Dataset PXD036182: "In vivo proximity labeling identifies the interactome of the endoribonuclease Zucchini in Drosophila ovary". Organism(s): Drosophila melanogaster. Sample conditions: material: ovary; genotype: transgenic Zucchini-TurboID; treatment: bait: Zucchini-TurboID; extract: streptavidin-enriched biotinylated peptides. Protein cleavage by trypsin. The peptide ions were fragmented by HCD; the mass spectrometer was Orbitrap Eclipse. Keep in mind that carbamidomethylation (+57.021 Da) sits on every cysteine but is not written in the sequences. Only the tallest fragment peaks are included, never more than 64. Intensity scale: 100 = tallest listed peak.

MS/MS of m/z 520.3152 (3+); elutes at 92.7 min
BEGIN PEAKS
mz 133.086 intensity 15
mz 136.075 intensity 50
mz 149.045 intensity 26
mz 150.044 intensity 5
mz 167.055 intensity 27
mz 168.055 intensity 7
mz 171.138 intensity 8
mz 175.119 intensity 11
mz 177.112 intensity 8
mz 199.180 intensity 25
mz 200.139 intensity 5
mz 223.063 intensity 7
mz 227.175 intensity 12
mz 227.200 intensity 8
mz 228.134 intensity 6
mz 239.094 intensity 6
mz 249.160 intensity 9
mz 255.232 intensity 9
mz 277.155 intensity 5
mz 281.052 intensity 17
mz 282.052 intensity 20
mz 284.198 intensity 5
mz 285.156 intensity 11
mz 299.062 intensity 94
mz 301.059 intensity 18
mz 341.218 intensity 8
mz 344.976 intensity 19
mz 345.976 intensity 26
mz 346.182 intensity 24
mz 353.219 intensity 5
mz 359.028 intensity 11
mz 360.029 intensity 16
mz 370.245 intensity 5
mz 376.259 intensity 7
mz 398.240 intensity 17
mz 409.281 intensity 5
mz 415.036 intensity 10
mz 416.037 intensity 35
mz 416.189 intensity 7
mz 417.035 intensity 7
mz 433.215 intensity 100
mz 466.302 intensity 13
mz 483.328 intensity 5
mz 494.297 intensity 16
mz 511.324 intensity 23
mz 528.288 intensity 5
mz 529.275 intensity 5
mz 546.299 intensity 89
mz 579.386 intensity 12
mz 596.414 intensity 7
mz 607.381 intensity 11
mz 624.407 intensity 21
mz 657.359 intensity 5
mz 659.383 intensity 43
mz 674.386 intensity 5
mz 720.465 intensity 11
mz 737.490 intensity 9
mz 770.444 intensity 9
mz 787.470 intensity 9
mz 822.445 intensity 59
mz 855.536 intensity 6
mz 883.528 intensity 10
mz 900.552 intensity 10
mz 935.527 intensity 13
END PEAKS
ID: LLGLNLLYLLSGNR
Confidence: 0.99
Modified residues: none
Chemical formula: C72H123N19O19
Calculated mass: 1557.9243 Da
Mass error: -0.3 ppm
Bond coverage: 10 of 13
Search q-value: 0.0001
Source protein: 26S proteasome non-ATPase regulatory subunit 8 (Rpn12, Q9V436)
Protein positions: 106-119
Precursor neutral mass: 1557.924 Da
Interpreted peaks: 175.119 is y1+; 346.182 is y3+; 433.215 is y4+; 546.299 is y5+; 659.383 is y6+; 822.445 is y7+; 935.527 is y8+; 227.175 is b2+; 284.198 is b3+; 511.324 is b5+; 624.407 is b6+; 737.490 is b7+; 900.552 is b8+; 416.189 is y4-NH3+; 528.288 is y5-H2O+; 529.275 is y5-NH3+; 494.297 is b5-NH3+; 607.381 is b6-NH3+; 720.465 is b7-NH3+; 883.528 is b8-NH3+; 199.180 is a2+; 483.328 is a5+; 596.414 is a6+; 200.139 is LN-CO internal; 228.134 is LN internal; 249.160 is LY-CO internal; 277.155 is LY internal; 285.156 is GLN internal; 341.218 is LNL internal; 398.240 is LGLN internal; 136.075 is imm(Y)